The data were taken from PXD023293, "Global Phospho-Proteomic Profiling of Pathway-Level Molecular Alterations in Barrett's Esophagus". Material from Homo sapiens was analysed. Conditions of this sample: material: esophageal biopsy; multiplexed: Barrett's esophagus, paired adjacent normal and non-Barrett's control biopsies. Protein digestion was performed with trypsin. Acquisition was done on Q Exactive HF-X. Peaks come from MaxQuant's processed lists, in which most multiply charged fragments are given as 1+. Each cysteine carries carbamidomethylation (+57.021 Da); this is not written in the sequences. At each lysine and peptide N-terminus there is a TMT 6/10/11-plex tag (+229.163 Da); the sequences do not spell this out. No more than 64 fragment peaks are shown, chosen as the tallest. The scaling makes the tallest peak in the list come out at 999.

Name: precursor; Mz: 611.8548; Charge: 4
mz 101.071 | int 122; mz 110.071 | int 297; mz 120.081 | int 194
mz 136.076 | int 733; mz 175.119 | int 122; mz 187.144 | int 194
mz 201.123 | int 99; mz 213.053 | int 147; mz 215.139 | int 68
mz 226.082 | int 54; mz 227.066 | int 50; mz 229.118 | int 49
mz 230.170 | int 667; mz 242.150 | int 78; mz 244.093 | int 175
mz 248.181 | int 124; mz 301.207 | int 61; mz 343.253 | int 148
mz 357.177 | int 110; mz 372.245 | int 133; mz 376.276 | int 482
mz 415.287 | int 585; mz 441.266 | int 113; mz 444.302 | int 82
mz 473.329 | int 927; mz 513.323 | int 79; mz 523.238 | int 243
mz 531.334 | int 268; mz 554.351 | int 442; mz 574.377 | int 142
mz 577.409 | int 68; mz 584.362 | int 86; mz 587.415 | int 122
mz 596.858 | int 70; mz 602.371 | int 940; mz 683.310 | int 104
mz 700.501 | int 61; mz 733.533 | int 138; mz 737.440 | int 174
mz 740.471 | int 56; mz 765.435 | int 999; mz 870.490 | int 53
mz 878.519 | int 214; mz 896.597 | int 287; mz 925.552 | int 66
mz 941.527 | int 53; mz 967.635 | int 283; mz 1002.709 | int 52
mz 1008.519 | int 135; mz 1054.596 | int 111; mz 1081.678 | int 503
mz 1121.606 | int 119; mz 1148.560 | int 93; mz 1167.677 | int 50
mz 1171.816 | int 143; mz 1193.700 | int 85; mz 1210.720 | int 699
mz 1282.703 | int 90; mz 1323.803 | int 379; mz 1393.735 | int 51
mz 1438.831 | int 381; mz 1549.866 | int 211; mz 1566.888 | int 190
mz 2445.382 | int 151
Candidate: ITSAYLQDIENAYKK
Confidence in the match: confident
Theoretical neutral mass: 2443.3931 Da
Mass error: -1.2 ppm
Backbone bonds with an ion: 14 of 14
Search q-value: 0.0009
Source protein: NADH dehydrogenase [ubiquinone] 1 alpha subcomplex subunit 10, mitochondrial (NDUFA10, O95299)
Taxon: Homo sapiens
Identified fragments:
101.071: immonium Q
136.076: immonium Y
201.123: int DI-CO
229.118: int DI
230.170: whole tag
242.150: int LQ
244.093: int QD
343.253: b1
357.177: int LQD
376.276: y1
444.302: b2
513.323: b3-H2O
531.334: b3
574.377: a4
584.362: b4-H2O
596.858: y6-H2O 2+
602.371: b4
733.533: y2
737.440: a5
765.435: b5
878.519: b6
896.597: y3
967.635: y4
1081.678: y5
1121.606: b8
1193.700: y6-NH3
1210.720: y6
1323.803: y7
1438.831: y8
1549.866: y9-NH3
1566.888: y9